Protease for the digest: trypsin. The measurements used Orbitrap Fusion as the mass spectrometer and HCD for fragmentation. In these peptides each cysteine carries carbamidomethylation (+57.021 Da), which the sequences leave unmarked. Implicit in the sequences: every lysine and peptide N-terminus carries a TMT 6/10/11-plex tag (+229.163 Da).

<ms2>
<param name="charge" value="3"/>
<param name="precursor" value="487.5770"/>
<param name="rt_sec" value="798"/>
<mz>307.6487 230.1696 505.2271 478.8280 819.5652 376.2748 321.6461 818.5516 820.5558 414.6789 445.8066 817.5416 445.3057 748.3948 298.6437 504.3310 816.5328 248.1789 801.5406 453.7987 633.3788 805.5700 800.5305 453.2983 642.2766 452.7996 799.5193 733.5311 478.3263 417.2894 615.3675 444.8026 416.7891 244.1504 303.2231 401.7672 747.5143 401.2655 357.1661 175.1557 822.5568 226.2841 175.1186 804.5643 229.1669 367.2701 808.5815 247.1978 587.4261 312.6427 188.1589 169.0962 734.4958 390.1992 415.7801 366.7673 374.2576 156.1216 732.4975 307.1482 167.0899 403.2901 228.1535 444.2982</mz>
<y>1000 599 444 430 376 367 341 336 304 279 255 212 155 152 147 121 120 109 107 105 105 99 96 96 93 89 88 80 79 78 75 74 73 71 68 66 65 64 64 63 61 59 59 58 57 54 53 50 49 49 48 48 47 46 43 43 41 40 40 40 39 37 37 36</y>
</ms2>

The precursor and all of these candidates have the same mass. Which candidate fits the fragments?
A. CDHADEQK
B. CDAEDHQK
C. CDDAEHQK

Select A (CDHADEQK). b and y ions matched to peaks: 10 for A, 4 for B and 4 for C.

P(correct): 99%
Ion assignments: tag ion 230.1696, b3-H2O++ 312.6427, b3++ 321.6461, b4++ 357.1661, y1 376.2748, b1 390.1992, b5++ 414.6789, y2 504.3310, b2 505.2271, y3-H2O 615.3675, y3 633.3788, b3 642.2766, y4 748.3948